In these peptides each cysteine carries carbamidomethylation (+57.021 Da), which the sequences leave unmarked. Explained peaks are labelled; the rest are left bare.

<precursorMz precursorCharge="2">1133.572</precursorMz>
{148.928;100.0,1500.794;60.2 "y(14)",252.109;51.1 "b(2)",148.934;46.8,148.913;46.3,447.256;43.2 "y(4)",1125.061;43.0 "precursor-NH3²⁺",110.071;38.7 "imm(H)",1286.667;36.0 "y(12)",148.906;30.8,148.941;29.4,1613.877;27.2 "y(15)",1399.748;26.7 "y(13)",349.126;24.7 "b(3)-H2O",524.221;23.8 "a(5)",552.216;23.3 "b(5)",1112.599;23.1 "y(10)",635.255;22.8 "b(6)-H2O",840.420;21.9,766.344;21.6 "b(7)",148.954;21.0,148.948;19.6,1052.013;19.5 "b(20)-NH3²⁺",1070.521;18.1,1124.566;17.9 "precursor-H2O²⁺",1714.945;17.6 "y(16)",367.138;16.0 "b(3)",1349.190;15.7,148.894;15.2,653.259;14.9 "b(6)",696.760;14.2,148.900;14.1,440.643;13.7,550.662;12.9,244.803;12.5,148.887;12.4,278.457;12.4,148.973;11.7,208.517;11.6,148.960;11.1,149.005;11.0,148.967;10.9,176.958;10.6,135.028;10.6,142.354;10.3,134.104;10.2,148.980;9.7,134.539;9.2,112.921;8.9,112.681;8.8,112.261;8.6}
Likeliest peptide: HNDNATITLSSSLNTHIGKDK (high, 90%)
Formula: C94H156N30O35
Theoretical neutral mass: 2265.1349 Da
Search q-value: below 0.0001

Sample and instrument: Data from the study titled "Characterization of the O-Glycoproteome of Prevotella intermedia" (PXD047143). The sample was sourced from Prevotella intermedia ATCC 25611 = DSM 20706. Experimental condition: strain: ATCC 25611. The sample was digested using trypsin. These spectra were measured on Orbitrap Fusion Lumos.